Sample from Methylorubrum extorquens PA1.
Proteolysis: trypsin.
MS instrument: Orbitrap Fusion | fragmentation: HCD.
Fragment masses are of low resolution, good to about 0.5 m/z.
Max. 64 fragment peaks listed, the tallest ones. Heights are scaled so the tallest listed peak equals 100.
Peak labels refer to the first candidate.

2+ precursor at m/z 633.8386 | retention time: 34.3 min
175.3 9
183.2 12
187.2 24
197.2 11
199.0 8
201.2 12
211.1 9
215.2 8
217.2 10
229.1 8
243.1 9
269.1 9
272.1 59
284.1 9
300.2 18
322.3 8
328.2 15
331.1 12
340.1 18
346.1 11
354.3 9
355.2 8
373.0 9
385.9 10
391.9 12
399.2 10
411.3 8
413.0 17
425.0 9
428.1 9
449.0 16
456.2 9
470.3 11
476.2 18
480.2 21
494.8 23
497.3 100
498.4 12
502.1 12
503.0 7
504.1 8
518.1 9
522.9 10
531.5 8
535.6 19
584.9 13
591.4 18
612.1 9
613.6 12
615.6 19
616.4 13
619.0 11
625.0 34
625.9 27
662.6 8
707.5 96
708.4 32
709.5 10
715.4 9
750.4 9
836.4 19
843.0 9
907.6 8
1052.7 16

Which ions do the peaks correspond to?
175.3 → y1
187.2 → a2
197.2 → b2-H2O
215.2 → b2
284.1 → b3-H2O
354.3 → y6++
497.3 → y4
498.4 → y4 isotope
625.0 → prec-H2O++
707.5 → y6
708.4 → y6 isotope
836.4 → y7
1052.7 → y9

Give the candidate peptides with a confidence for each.
#1 LTSEEPIPPQR	0.99

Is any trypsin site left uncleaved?
The peptide contains none.